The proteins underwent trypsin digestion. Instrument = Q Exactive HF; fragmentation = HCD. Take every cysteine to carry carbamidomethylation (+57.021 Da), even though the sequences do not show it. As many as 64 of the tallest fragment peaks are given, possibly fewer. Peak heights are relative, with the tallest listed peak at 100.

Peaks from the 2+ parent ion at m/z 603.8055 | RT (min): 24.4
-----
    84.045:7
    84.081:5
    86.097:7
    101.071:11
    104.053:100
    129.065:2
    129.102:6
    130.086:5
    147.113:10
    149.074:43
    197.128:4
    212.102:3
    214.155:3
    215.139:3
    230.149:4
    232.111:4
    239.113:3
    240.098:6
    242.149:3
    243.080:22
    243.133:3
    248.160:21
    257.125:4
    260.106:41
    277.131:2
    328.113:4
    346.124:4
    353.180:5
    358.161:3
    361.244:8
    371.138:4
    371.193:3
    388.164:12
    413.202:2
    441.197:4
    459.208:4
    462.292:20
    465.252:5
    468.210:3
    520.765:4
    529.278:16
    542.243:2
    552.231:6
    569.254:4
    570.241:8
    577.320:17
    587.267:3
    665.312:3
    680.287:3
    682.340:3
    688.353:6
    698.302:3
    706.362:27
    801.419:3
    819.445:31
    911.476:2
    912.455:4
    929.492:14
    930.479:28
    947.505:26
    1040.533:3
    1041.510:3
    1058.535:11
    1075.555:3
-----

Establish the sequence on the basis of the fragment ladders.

The precursor at m/z 603.8055, charge 2+, has a neutral mass of 1205.596 Da.

Series: y; read from: C-terminus; start: water plus a proton (19.018):
y1 147.113: +128.095 = K
y2 248.160: +101.047 = T
y3 361.244: +113.084 = L/I
y4 462.292: +101.048 = T
y5 577.320: +115.028 = D
y6 706.362: +129.042 = E
y7 819.445: +113.083 = L/I
y8 947.505: +128.060 = Q
y9 1075.555: +128.050 = Q
Delta (MH+ - last y): 131.05 = M

b series, reading in from the N-terminus, initial value a proton (1.007):
b2 260.106: +259.099 = possibly C(+57.02) + V, or M + Q
b3 388.164: +128.058 = Q

The matched peptide is MQQLEDTLTK, calculated mass 1205.596 Da. These steps cannot tell L from I.

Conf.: 0.99
Annotation:
- 84.045: imm. E-H2O
- 84.081: imm. K-NH3
- 86.097: imm. L/I
- 101.071: imm. Q
- 104.053: imm. M
- 129.102: y1-H2O+
- 130.086: y1-NH3+
- 147.113: y1+
- 197.128: internal TL-H2O
- 214.155: internal QL-CO
- 215.139: internal TL
- 230.149: y2-H2O+
- 232.111: a2+
- 242.149: internal QL
- 243.080: b2-NH3+
- 243.133: internal LE
- 248.160: y2+
- 257.125: internal QQ
- 260.106: b2+
- 328.113: internal EDT-H2O
- 346.124: internal EDT
- 353.180: internal QLE-H2O
- 358.161: internal LED
- 361.244: y3+
- 371.138: b3-NH3+
- 371.193: internal QLE
- 388.164: b3+
- 459.208: internal LEDT
- 462.292: y4+
- 465.252: y8-H2O++
- 529.278: y9-H2O++
- 577.320: y5+
- 688.353: y6-H2O+
- 706.362: y6+
- 819.445: y7+
- 929.492: y8-H2O+
- 930.479: y8-NH3+
- 947.505: y8+
- 1058.535: y9-NH3+
- 1075.555: y9+